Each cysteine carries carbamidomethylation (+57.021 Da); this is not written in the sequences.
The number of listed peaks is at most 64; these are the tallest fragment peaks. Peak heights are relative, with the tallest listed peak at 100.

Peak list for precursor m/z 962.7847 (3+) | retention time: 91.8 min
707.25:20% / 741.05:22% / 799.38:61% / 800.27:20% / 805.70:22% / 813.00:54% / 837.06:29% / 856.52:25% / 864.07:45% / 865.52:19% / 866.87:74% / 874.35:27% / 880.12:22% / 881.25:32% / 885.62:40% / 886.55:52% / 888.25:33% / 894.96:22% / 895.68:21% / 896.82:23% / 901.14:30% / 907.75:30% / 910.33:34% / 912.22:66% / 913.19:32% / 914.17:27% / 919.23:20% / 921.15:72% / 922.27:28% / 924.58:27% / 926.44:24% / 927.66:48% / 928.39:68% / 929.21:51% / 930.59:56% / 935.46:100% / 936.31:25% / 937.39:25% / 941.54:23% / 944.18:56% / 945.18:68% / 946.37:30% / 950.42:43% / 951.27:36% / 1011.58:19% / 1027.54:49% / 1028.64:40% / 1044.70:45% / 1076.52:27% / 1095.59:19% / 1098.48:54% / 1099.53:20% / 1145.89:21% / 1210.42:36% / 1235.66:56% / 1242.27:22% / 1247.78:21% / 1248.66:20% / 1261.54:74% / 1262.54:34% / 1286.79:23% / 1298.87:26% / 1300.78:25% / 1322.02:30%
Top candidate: FPATPDIGTLHDNFVYAVETFTDCR, strong
Mods: only the fixed ones; Elemental formula: C130H188N32O41S; Monoisotopic mass: 2885.3330 Da; Precursor error: -0.3 ppm; Bonds covered: 5 of 24; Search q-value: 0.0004; Measured neutral mass: 2885.332 Da
Interpreted peaks: 799.38 is y6 or b8, 894.96 is b16^2, 928.39 is y7, 929.21 is y7 iso1, 930.59 is b17^2, 1027.54 is y8, 1028.64 is y8 iso1, 1044.70 is b19^2 or y17^2, 1098.48 is y9, 1099.53 is y9 iso1, 1235.66 is y21^2, 1261.54 is y10, 1262.54 is y10 iso1

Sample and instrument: Digestion was done with trypsin. Fragmentation: CID. Low-resolution MS/MS; allow 0.5 m/z on fragment masses.